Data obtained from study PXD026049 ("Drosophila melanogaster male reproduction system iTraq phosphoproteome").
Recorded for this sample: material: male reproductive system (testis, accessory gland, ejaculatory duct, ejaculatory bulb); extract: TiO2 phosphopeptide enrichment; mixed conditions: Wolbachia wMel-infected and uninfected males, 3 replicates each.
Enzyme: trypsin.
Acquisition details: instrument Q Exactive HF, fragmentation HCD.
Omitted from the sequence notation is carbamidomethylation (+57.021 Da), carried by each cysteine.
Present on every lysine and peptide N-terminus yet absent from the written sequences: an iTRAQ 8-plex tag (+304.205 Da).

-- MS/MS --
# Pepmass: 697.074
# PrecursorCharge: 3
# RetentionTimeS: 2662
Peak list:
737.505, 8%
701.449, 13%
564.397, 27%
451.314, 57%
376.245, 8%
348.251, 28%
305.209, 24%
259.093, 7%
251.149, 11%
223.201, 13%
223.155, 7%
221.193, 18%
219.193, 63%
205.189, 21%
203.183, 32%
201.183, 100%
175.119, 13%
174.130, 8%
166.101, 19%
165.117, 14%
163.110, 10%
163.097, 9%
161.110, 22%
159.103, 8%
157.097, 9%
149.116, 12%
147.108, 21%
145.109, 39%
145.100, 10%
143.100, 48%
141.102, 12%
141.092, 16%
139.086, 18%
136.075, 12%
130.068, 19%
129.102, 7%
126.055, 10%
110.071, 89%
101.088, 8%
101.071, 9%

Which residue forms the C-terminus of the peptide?
Lysine, i.e. K.

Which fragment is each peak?
451.314 → y1+
564.397 → y2+
701.449 → y3+
737.505 → b1+
110.071 → Imm-H

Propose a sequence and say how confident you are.
KEIS(+79.97)ELHLK [95%]

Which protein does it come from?
Sarcolemmal membrane-associated protein (CG17494-RB, B5RJH6), residues 885 to 893; it is shared, with other genes numbering 1.

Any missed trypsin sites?
Cleavage did not occur after K1; the total is 1.

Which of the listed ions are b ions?
b1.

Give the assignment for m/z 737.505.
m/z 737.505 = b1+; the first residue (K), charge 1+.